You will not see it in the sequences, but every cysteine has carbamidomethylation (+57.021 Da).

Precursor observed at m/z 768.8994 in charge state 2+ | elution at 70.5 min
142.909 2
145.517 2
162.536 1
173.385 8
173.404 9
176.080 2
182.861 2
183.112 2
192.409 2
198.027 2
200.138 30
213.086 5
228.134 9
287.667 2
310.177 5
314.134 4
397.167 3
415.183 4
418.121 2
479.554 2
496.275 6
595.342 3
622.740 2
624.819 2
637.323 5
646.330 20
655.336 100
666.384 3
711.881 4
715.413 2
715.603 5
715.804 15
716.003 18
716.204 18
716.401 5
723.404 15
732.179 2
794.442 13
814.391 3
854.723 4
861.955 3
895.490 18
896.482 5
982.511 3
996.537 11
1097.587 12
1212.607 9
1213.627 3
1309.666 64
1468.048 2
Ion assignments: no assignments
Suggested sequence: none found
Neutral mass: 1535.784 Da

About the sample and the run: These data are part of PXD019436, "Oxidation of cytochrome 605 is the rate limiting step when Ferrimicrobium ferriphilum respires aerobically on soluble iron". Organism(s): Ferrimicrobium acidiphilum DSM 19497. The sample: run type: fraction series; strain: DSM 19497; material: cells; fraction: basic reverse phase fraction 07. The proteins were cleaved with trypsin. Spectra were recorded on Orbitrap Fusion using HCD fragmentation.